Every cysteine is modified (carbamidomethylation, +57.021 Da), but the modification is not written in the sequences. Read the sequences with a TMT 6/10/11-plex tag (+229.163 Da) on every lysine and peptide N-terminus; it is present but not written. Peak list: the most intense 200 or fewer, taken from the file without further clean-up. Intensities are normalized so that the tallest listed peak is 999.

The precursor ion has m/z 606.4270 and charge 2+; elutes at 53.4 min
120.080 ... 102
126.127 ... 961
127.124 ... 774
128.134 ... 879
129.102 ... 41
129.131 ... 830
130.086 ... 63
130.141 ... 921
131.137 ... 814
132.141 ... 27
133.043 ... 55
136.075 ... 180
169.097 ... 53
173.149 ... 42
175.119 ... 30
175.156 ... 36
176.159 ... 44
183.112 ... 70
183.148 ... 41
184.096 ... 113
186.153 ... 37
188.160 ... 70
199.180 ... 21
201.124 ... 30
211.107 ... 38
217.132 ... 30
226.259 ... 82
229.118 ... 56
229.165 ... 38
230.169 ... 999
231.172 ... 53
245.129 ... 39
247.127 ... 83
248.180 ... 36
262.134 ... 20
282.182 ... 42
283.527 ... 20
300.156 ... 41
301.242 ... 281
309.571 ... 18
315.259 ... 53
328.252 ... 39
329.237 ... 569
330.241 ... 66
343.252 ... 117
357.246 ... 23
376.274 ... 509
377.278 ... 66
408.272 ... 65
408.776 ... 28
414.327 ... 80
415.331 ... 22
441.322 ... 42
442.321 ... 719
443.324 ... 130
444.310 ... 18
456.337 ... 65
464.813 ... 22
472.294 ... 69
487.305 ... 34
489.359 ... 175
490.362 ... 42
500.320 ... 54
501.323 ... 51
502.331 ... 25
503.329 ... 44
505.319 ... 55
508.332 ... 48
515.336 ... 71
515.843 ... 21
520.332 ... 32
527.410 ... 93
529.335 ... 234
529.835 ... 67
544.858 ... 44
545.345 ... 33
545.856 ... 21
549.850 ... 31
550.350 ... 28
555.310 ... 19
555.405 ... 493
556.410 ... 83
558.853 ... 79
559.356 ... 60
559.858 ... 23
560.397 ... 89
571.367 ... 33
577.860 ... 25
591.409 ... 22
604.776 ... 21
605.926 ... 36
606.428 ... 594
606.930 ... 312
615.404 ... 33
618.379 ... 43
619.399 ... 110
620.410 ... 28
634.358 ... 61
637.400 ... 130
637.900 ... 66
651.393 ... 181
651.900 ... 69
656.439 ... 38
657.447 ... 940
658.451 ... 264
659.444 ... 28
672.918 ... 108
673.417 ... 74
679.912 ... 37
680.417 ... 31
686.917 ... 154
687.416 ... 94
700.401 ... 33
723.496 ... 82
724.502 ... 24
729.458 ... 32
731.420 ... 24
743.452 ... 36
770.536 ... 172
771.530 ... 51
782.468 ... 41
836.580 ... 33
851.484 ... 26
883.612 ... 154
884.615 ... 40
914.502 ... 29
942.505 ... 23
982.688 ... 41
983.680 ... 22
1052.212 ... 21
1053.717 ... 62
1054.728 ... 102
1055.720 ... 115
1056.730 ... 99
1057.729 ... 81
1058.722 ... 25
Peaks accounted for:
126.127  tag reporter
127.124  tag reporter
128.134  tag reporter
129.131  tag reporter
130.141  tag reporter
131.137  tag reporter
132.141  tag reporter+i
169.097  int(PA)
230.169  whole tag
231.172  whole tag+i
282.182  int(LPA)
301.242  a1
329.237  b1
330.241  b1+i
376.274  y1
377.278  y1+i
414.327  a2
415.331  a2+i
442.321  b2
443.324  b2+i
489.359  y2
490.362  y2+i
527.410  a3
555.405  b3
556.410  b3+i
560.397  y3
606.428  parent^2
606.930  parent^2+i
657.447  y4
658.451  y4+i
723.496  b5
724.502  b5+i
770.536  y5
836.580  b6
883.612  y6
884.615  y6+i
Sequence: VLLPAIK
P(correct): 0.50
Other possibilities: VLIPALK, probability 0.50
I/L variants: identical fragment masses.
Precursor neutral mass: 1210.839 Da

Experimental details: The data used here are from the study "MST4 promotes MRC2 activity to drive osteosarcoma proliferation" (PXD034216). In terms of species, the sample is from Homo sapiens. Conditions of this sample: strain: SaOS-2; material: osteosarcoma cells; tmt mix: MST4 overexpression and empty vector control, three replicates each. Proteolytic enzyme: trypsin. How were the spectra acquired? On Orbitrap Fusion, using HCD.